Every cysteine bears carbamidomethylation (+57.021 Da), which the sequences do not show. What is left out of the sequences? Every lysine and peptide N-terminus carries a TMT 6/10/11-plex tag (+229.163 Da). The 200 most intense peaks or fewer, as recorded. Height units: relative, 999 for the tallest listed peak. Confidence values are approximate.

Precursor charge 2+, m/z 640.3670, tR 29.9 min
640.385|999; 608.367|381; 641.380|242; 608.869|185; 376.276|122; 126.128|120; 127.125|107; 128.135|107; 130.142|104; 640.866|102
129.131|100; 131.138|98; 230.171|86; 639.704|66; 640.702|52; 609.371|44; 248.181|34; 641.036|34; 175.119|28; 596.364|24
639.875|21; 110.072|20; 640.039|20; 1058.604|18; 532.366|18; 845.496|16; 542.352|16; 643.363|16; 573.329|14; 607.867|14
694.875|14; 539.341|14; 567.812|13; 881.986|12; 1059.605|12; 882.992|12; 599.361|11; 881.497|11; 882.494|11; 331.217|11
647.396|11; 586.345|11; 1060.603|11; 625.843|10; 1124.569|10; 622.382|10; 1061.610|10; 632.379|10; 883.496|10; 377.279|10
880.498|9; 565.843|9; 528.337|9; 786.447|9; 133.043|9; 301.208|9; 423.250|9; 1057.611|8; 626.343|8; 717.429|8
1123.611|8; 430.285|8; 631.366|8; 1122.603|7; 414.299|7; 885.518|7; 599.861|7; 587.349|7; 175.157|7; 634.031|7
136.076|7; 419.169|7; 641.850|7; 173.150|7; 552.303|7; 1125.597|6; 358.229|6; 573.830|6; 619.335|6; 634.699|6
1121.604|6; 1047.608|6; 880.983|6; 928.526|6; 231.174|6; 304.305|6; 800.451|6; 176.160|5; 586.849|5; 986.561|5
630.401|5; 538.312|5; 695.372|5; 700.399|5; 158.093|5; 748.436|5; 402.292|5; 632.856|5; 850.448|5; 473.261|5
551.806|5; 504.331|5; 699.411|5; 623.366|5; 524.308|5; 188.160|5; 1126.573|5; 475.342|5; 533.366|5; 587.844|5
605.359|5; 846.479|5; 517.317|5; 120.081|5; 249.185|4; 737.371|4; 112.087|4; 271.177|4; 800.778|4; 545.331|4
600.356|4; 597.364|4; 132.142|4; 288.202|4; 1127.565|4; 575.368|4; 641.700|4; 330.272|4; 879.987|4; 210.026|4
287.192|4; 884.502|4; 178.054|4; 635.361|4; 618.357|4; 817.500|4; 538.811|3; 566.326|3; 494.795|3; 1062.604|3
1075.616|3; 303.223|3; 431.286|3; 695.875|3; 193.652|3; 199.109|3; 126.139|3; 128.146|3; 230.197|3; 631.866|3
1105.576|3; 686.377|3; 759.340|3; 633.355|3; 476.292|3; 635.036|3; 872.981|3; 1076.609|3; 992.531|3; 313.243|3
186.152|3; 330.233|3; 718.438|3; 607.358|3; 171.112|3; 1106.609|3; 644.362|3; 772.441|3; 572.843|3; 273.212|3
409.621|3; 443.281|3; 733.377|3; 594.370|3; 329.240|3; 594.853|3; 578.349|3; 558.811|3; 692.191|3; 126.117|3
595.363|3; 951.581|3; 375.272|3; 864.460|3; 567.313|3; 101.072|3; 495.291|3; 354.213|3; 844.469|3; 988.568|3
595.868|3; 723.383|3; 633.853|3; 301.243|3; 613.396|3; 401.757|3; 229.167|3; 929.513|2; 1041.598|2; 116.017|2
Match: TVSLSQM[+15.9949]LR (prob. 90%)
Elemental formula: C51[13C]4H99N14[15N]O17S
Calculated mass: 1278.7169 Da
Error: +2.0 ppm
Intensity explained: 37%
Bonds covered: 8 of 8
Precursor neutral mass: 1278.719 Da
Assignments:
175.119,y1 +R
288.202,y2 +L
850.448,y7
331.217,b1 +T
430.285,b2 +V
517.317,b3 +S
630.401,b4 +L
717.429,b5 +S
845.496,b6 +Q
992.531,b7 +M[+15.9949]
158.093,y1-17
271.177,y2-17
699.411,y6-64
786.447,y7-64
885.518,y8-64
928.526,b7-64
303.223,a1
402.292,a2
817.500,a6
608.367,parent-64(2+)
101.072,Imm-Q
112.087,Imm-R-17
230.171,intact tag
126.117,reporter ion
126.128,reporter ion
127.125,reporter ion
128.135,reporter ion
129.131,reporter ion
130.142,reporter ion
131.138,reporter ion
132.142,reporter ion iso1
231.174,intact tag iso1
431.286,b2 iso1
608.869,parent-64(2+) iso1
609.371,parent-64(2+) iso2
718.438,b5 iso1

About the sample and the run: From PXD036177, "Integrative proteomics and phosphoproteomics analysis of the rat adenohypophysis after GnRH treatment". The sample was prepared from Rattus norvegicus. Sample details: material: adenohypophysis; multiplexed conditions: negative control and GnRH (gonadorelin) treated. enzyme=trypsin. Mass spectrometer Q Exactive HF, fragmentation HCD.